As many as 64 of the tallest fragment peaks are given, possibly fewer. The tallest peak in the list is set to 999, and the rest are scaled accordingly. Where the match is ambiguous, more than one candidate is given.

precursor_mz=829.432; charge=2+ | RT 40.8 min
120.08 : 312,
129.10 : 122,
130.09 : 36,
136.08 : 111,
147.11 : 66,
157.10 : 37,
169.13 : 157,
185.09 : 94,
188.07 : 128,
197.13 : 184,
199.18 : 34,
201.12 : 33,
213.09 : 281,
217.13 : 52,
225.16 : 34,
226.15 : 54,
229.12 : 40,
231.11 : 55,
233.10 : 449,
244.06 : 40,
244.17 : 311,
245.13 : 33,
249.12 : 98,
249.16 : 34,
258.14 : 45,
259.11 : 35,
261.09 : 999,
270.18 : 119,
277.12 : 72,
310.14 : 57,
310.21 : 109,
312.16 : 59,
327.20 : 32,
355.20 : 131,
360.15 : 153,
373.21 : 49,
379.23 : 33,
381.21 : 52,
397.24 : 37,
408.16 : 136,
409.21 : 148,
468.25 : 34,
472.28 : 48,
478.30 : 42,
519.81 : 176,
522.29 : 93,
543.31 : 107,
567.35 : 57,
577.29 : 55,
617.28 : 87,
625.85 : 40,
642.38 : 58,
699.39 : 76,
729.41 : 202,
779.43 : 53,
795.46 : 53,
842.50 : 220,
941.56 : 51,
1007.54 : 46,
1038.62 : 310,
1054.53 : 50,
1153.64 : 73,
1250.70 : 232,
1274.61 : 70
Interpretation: MEFPDPVISVAVEPK (prob. 99%)
Elemental formula: C76H120N16O23S
Intensity explained: 85%
Cleavages seen: 13 of 14
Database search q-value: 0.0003
Order not shown by the fragments: M1-E2
Interpreted peaks: 261.09 = b(2), 233.10 = a(2), 120.08 = F immonium, 244.17 = y(2), 1038.62 = y(10), 213.09 = internal PD, 1250.70 = y(12), 842.50 = y(8), 729.41 = y(7), 197.13 = internal PV, 519.81 = y(10)^2, 169.13 = internal PV-CO, 360.15 = internal FPD, 409.21 = internal PDPV, 408.16 = b(3), 355.20 = y(3)-H2O, 129.10 = y(1)-H2O, 270.18 = internal VAV, 310.21 = internal PVI, 543.31 = y(5), 249.12 = internal EF-CO, 185.09 = internal PD-CO, 522.29 = internal PDPVI, 699.39 = y(13)^2, 1153.64 = y(11), 277.12 = internal EF, 147.11 = y(1), 312.16 = internal DPV, 642.38 = y(6), 310.14 = internal PDP, 567.35 = internal PVISVA, 226.15 = y(2)-H2O, 217.13 = internal FP-CO, 941.56 = y(9), 373.21 = y(3), 472.28 = y(4), 258.14 = internal SVA, 229.12 = internal VE, 625.85 = y(12)^2, 397.24 = internal PVIS, 130.09 = y(1)-NH3, 259.11 = internal EF-H2O, 245.13 = internal FP, 201.12 = internal IS

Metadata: Enzymatic digestion was performed using trypsin. Instrument used: Q Exactive. Fragmentation used: HCD.